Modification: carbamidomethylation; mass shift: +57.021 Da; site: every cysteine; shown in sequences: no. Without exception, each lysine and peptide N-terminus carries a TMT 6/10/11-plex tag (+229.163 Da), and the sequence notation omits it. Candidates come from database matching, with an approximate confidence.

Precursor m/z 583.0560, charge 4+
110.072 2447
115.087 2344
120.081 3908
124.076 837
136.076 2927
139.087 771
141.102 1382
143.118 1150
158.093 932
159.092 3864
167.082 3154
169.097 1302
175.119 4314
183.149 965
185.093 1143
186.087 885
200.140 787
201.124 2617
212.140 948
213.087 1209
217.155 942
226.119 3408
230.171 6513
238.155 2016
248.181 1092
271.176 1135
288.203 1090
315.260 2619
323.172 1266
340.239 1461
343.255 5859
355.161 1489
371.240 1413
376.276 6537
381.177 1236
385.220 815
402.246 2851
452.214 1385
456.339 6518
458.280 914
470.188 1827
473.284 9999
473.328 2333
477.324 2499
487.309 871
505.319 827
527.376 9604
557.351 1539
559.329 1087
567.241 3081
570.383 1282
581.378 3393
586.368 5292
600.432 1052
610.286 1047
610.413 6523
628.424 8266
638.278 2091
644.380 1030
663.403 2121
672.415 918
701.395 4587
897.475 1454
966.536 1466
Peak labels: 175.119 y1+ +R; 288.203 y2+ +I; 402.246 y3+ +N; 473.284 y4+ +A; 586.368 y5+ +I; 701.395 y6+ +D; 343.255 b1+ +I; 456.339 b2+ +L; 527.376 b3+ +A; 628.424 b4+ +T; 158.093 y1-NH3+; 271.176 y2-NH3+; 385.220 y3-NH3+; 966.536 y9-H3PO4+; 610.413 b4-H2O+; 315.260 a1+; 600.432 a4+; 141.102 internal-AP-CO; 169.097 internal-AP; 186.087 internal-AN; 226.119 internal-PQ; 323.172 internal-PPQ; 355.161 internal-PQE; 452.214 internal-PPQE; 470.188 internal-PQED; 567.241 internal-PPQED; 638.278 internal-PPQEDA; 230.171 intact tag
Candidates, best first: {"ILATPPQEDAPS[Phospho]VDIANIR": 0.98}
PTMs: phosphorylation on S12
Precursor mass error: +0.8 ppm
Explained intensity: 60%
Taxon: Homo sapiens
Neutral mass: 2328.195 Da

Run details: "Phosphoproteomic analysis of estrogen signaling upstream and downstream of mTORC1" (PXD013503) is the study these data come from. Organism: Homo sapiens. Spectra from Q Exactive.